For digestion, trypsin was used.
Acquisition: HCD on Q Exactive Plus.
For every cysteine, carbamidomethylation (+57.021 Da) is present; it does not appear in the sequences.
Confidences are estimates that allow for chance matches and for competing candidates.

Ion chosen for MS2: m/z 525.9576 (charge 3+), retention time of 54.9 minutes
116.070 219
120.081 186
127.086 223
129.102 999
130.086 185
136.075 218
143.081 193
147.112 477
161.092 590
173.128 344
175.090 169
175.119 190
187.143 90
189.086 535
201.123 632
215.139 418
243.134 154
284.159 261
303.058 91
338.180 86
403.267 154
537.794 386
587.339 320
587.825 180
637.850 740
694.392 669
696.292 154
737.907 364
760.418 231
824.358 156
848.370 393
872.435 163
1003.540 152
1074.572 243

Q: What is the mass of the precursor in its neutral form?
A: 1574.851 Da, obtained as 3 × (m/z − 1.00728).

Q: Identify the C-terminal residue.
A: Residue: lysine (K).

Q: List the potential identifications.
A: TSLTVADKIEDQKK
Assignment confidence: 99%

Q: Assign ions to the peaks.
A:
* 147.112 = y1+
* 403.267 = y3+
* 760.418 = y6+
* 1003.540 = y8+
* 1074.572 = y9+
* 537.794 = y9++
* 637.850 = y11++
* 694.392 = y12++
* 737.907 = y13++
* 189.086 = b2+
* 129.102 = y1-H2O+
* 130.086 = y1-NH3+
* 284.159 = b3-H2O+
* 161.092 = a2+
* 173.128 = SL-CO internal
* 187.143 = LT-CO internal
* 201.123 = SL internal
* 215.139 = LT internal
* 243.134 = IE internal

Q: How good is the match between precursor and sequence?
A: The expected m/z is 525.9578, making the error -0.4 ppm.